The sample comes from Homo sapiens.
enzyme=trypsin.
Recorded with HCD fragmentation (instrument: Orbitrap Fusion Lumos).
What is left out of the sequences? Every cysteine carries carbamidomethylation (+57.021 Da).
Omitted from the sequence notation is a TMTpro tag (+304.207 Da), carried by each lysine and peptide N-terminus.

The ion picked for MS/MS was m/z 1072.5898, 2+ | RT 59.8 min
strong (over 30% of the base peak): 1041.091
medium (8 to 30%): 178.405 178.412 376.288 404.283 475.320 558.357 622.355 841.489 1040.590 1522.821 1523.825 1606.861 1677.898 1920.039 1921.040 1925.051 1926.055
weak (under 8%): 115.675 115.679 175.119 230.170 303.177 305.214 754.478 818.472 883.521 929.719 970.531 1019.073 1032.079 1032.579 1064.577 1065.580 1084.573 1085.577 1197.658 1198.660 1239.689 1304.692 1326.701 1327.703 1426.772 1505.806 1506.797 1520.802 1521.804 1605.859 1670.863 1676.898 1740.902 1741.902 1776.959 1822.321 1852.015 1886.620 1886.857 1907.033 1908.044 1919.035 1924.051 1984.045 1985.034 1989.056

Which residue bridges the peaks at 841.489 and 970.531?
The interval measures 129.042 and matches glutamate (E), residue mass 129.043.

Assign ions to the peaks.
175.119,y1
303.177,y2
841.489,y7
970.531,y8
1084.573,y9
1197.658,y10
1326.701,y11
1522.821,y13
1740.902,y15
404.283,b1
475.320,b2
622.355,b3
818.472,b5
1505.806,y13-NH3
1605.859,y14-CH4SO
1676.898,y15-CH4SO
558.357,b3-CH4SO
754.478,b5-CH4SO
883.521,b6-CH4SO
1239.689,b9-CH4SO
376.288,a1
1040.590,prec-CH4SO(2+)
305.214,tag ion
1198.660,y10 iso1
1327.703,y11 iso1
1506.797,y13-NH3 iso1

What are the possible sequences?
VAM[+15.9949]PVELNEPLNTLQR (very strong, 99%)